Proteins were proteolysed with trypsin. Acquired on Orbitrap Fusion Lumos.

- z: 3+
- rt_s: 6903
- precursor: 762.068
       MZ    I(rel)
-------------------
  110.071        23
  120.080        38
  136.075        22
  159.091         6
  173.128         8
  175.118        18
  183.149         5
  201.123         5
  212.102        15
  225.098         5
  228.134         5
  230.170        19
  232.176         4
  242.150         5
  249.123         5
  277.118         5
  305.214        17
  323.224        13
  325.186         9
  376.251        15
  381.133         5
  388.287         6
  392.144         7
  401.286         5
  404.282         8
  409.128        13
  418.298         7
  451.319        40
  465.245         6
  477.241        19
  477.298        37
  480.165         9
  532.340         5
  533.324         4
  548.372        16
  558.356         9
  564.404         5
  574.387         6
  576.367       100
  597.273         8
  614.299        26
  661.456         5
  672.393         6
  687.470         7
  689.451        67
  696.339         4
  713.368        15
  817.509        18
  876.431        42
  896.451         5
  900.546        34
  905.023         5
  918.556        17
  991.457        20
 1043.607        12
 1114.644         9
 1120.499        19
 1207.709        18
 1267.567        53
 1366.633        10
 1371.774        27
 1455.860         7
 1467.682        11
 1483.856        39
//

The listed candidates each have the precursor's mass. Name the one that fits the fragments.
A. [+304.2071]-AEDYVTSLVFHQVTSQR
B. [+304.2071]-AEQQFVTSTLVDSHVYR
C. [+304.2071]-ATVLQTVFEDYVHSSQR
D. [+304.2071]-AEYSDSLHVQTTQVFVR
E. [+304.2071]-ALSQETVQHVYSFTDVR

Option C. Count of matched b and y ions: 2 for A, 2 for B, 16 for C, 2 for D and 3 for E.

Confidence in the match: 0.99
Ions assigned: Imm-H 110.071, Imm-F 120.080, Imm-Y 136.075, int. TV-CO 173.128, y1 175.118, int. TV 201.123, int. HS 225.098, int. LQ 242.150, int. FE-CO 249.123, int. FE 277.118, cleaved tag 305.214, b1 376.251, int. FED 392.144, y4 477.241, b2 477.298, a3 548.372, b3-H2O 558.356, b3 576.367, y5-NH3 597.273, y5 614.299, a4 661.456, b4 689.451, y6-NH3 696.339, y6 713.368, b5 817.509, y7 876.431, b6-H2O 900.546, b6 918.556, y8 991.457, y9 1120.499, y10 1267.567, y11 1366.633, y12 1467.682